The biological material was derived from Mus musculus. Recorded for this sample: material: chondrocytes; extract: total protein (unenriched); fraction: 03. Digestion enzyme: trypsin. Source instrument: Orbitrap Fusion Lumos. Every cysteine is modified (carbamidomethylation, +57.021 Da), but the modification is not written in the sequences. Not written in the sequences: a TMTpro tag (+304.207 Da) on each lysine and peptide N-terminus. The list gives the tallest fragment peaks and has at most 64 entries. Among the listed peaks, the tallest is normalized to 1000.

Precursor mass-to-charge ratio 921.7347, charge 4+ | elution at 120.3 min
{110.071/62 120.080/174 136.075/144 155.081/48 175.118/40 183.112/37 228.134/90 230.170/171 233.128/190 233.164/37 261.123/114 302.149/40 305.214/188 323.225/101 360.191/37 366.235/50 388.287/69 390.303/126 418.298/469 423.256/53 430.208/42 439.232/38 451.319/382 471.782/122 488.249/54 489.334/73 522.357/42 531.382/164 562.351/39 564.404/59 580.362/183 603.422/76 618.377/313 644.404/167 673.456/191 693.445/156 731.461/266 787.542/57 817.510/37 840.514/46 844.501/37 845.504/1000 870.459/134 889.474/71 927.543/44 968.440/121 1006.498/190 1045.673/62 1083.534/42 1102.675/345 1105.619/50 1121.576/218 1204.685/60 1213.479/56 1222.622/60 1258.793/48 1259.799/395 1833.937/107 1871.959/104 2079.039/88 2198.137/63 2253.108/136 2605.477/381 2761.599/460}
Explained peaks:
ion	m/z
y(1) +K	451.32
y(2) +E	580.36
y(3) +L	693.45
y(4) +F	840.51
y(5) +S	927.54
y(13)	1833.94
y(16) +SSA	2079.04
y(17)^2 +S	1083.53
y(18) +S	2253.11
b(1) +I	418.30
b(2) +A	489.33
b(3) +E	618.38
b(4) +L	731.46
b(5) +N	845.50
b(7) +PY	1105.62
b(8) +V	1204.69
b(18)	2198.14
y(2)-H2O	562.35
a(1)	390.30
a(5)	817.51
int LN	228.13
int PY-CO	233.13
int PY	261.12
int PYV	360.19
int LNPY	488.25
imm(F)	120.08
imm(Y)	136.08
intact tag	305.21
Assignment: IAELNPYVQVSSSSAPLDETTDLSFLEK with a sodium ion in place of a proton (+21.982 Da); the site is not settled (0.90)
Species: Mus musculus